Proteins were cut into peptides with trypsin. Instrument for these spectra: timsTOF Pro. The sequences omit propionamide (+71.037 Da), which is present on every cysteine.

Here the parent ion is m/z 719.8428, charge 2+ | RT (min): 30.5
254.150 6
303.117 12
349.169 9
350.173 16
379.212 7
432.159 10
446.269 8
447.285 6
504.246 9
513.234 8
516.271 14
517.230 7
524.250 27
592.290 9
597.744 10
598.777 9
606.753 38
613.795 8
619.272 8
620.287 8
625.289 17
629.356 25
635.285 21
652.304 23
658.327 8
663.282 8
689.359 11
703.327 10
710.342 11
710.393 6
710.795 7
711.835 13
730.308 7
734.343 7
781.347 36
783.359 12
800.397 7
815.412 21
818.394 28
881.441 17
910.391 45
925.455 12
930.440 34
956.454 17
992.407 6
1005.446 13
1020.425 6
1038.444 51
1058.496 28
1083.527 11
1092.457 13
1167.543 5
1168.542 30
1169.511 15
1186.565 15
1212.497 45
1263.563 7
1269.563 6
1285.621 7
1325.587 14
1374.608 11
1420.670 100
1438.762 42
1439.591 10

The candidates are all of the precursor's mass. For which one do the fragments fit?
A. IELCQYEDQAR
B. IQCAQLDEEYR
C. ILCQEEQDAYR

ILCQEEQDAYR (C). Matches among the b and y ions: 5 for A, 2 for B and 10 for C.

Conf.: 99%
Fragment annotation: 1038.444 y_8, 910.391 y_7, 1212.497 y_9, 606.753 y_9 2+, 781.347 y_6, 524.250 y_4, 652.304 y_5, 635.285 y_5-NH3, 1325.587 y_10, 597.744 y_9-H2O 2+, 663.282 y_10 2+, 658.327 b_5, 1020.425 y_8-H2O